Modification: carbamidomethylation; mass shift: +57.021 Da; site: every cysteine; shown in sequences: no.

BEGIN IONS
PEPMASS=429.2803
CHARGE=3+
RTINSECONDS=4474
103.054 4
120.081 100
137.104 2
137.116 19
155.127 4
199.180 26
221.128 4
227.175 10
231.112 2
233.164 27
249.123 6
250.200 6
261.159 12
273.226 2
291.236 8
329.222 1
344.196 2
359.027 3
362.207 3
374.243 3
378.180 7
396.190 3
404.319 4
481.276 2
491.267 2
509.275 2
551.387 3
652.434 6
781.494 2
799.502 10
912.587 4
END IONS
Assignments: 155.13 = y1, 291.24 = y2, 404.32 = y3, 551.39 = y4, 652.43 = y5, 799.50 = y6, 912.59 = y7, 261.16 = b2, 374.24 = b3, 137.12 = y1-H2O, 273.23 = y2-H2O, 781.49 = y6-H2O, 233.16 = a2, 199.18 = internal LL-CO, 221.13 = internal FT-CO, 227.18 = internal LL, 231.11 = internal FT-H2O, 249.12 = internal FT, 250.20 = internal LK(+8), 344.20 = internal LFT-H2O, 362.21 = internal LFT, 378.18 = internal FTF-H2O, 396.19 = internal FTF, 509.28 = internal LFTF, 120.08 = immonium F
Putative peptide: FLLLFTFLK(+8)K(+8)
Certainty: very high
Could also be: none
Mods: a heavy SILAC label on K9 and a heavy SILAC label on K10 | Calculated monoisotopic mass: 1284.8181 Da | Share of listed intensity explained: 96% | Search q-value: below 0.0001 | Protein: ATP-dependent RNA helicase DDX18 (DDX18, Q9NVP1) | Location: 413-422 | Neutral mass: 1284.819 Da | Order not fixed by the main ion series: F1-L2

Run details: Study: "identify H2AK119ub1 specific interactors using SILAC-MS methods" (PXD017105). Taxonomy: Homo sapiens. Sample details: strain: HEK293T; material: nuclear extract pull-down; extract: mononucleosome pull-down, in-gel digest; bait: H2AK119ub1 mononucleosome and unmodified H2A mononucleosome mixed. The peptides result from digestion with trypsin. Tandem mass spectra were obtained on Q Exactive by means of HCD fragmentation.